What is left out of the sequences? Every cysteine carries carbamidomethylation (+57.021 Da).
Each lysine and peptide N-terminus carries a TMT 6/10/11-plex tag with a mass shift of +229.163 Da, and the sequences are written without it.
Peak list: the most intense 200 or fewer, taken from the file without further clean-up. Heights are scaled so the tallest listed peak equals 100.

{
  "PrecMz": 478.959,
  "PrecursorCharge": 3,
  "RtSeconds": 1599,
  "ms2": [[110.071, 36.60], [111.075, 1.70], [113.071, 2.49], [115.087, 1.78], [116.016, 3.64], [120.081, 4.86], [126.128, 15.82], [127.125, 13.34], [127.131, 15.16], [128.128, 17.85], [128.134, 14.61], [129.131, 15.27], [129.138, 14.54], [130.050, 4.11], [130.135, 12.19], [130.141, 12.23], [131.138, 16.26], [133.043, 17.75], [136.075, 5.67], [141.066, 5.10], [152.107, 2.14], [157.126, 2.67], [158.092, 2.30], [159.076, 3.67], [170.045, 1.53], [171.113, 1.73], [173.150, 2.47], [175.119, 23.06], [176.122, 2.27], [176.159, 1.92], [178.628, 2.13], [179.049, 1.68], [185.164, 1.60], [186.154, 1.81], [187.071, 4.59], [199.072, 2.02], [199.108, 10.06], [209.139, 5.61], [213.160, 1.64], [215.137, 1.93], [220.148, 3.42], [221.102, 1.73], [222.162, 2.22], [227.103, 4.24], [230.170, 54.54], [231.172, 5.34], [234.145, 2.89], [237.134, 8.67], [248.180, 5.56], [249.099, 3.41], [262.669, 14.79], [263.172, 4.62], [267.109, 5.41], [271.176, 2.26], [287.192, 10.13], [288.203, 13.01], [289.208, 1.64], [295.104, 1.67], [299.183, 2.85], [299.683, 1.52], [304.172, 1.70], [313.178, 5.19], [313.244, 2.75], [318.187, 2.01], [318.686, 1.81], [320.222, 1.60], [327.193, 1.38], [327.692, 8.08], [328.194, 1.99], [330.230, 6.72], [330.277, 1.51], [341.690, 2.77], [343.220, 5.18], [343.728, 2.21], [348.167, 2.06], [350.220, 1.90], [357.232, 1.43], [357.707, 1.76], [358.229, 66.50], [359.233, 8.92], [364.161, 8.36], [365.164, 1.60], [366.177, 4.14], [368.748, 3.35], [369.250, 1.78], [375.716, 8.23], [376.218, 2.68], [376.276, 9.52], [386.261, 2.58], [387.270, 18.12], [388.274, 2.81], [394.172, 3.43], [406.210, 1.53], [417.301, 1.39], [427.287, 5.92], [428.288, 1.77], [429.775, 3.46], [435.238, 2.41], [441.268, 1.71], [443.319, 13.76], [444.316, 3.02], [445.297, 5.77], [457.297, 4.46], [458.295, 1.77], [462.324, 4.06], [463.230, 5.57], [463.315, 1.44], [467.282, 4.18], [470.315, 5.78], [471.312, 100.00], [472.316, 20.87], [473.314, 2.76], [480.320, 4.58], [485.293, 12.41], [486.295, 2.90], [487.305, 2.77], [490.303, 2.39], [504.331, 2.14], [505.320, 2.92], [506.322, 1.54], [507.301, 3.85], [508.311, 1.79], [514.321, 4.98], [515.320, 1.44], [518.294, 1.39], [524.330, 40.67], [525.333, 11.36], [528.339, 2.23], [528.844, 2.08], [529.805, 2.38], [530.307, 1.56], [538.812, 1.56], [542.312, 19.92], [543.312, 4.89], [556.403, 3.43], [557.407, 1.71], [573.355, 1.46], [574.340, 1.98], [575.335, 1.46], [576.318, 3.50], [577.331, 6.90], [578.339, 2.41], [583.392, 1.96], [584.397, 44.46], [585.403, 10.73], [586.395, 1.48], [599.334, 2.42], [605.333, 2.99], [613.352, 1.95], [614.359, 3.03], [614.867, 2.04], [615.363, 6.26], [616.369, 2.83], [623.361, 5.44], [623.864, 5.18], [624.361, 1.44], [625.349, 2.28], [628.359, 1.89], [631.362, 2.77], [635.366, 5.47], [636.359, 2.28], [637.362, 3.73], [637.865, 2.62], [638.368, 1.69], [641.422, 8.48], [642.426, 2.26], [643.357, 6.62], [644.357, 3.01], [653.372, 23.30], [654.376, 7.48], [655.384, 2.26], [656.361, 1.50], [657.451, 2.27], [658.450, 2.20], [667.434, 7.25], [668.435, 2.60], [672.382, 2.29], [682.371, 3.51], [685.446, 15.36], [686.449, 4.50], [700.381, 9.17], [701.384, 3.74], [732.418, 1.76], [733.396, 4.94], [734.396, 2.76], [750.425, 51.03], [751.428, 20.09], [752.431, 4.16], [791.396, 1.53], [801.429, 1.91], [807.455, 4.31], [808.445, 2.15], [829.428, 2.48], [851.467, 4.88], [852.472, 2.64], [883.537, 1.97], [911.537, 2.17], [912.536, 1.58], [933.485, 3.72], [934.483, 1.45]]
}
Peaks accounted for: y1 +R (175.119), y2 +L (288.203), y3 +V (387.270), y4 +H (524.330), y4++ (262.669), y5 +E (653.372), y5++ (327.193), y6 +P (750.425), y6++ (375.716), y7 +T (851.467), b1 +Q (358.229), b2 +L (471.312), b3 +L (584.397), b4 +T (685.446), b6 +PE (911.537), b8++ +HV (574.340), y1-NH3 (158.092), y2-NH3 (271.176), y4-H2O (506.322), y4-NH3 (507.301), y5-H2O (635.366), y5-H2O++ (318.187), y6-H2O (732.418), y6-NH3 (733.396), b4-H2O (667.434), a1 (330.230), a2 (443.319), a3 (556.403), a4 (657.451), TP-CO internal (171.113), VL-CO internal (185.164), TP internal (199.108), HV-CO internal (209.139), VL internal (213.160), LT internal (215.137), PE internal (227.103), HV internal (237.134), EH-H2O internal (249.099), EH internal (267.109), EHV-H2O internal (348.167), HVL internal (350.220), PEH internal (364.161), EHV internal (366.177), PEHV internal (463.230), immonium H (110.071), intact tag (230.170), tag reporter (126.128), tag reporter (127.125), tag reporter (127.131), tag reporter (128.128), tag reporter (128.134), tag reporter (129.131), tag reporter (129.138), tag reporter (130.135), tag reporter (130.141), tag reporter (131.138), immonium H 13C (111.075), y1 13C (176.122), intact tag 13C (231.172), y4++ 13C (263.172), y2 13C (289.208), b1 13C (359.233), PEH internal 13C (365.164), y6++ 13C (376.218), y3 13C (388.274), b2 13C (472.316), y4 13C (525.333), a3 13C (557.407), b3 13C (585.403), y5 13C (654.376), y5 13C2 (655.384), b4-H2O 13C (668.435), b4 13C (686.449), y6-NH3 13C (734.396), y6 13C (751.428), y6 13C2 (752.431), y7 13C (852.472), b6 13C (912.536)
Proposed sequence: QLLTPEHVLR
Confidence: 99%
Modified residues: only the fixed ones
Calculated mass: 1433.8557 Da
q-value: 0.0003
Protein's organism: Homo sapiens
Measured neutral mass: 1433.855 Da

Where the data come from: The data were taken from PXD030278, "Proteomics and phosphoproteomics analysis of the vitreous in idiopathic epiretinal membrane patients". The sample is from Homo sapiens. The sample: material: vitreous humor. The proteins were cleaved with trypsin. Instrument used: Orbitrap Exploris 480. Fragmentation used: HCD.